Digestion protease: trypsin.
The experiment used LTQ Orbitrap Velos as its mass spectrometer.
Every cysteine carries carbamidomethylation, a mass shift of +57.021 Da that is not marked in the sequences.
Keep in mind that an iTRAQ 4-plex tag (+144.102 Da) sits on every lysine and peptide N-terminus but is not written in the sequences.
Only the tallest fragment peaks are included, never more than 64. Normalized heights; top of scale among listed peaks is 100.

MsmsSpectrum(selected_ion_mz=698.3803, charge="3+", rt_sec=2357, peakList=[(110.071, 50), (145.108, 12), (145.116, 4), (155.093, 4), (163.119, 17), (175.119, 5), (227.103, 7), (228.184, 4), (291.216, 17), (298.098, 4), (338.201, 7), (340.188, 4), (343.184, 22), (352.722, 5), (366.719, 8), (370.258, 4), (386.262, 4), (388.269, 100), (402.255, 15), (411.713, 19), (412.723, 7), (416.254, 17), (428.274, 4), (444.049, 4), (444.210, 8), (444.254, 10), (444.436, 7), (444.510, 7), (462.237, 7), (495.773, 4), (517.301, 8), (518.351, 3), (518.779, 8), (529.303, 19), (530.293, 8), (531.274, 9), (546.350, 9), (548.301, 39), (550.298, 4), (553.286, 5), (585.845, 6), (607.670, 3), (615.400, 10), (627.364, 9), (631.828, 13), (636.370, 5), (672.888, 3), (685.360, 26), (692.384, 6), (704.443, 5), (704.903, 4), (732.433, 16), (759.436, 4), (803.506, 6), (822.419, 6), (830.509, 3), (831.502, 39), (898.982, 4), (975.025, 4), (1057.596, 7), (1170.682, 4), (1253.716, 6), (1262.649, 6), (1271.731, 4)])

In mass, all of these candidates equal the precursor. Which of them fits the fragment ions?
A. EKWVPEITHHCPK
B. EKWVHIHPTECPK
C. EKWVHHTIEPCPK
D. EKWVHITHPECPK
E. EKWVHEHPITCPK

Answer: A
Per candidate, the matched b and y ions number 23 for A, 10 for B, 10 for C, 10 for D and 10 for E.

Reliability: high
Assignments:
110.071  imm H
227.103  internal-PE
291.216  y1
298.098  internal-HC
340.188  internal-PEI
343.184  y4 2+
366.719  b3 2+
370.258  y2-H2O
388.269  y2
411.713  y5 2+
416.254  b4 2+
462.237  y6 2+
518.351  a2
518.779  y7 2+
529.303  b6 2+
530.293  y3-H2O
531.274  y3-NH3
546.350  b2
548.301  y3
585.845  b7 2+
627.364  b8-H2O 2+
631.828  y9 2+
636.370  b8 2+
685.360  y4
692.384  precursor-H2O 3+
704.443  a3
704.903  b9 2+
732.433  b3
803.506  a4
822.419  y5
831.502  b4
1057.596  b6
1170.682  b7
1253.716  b8-H2O
1262.649  y9
1271.731  b8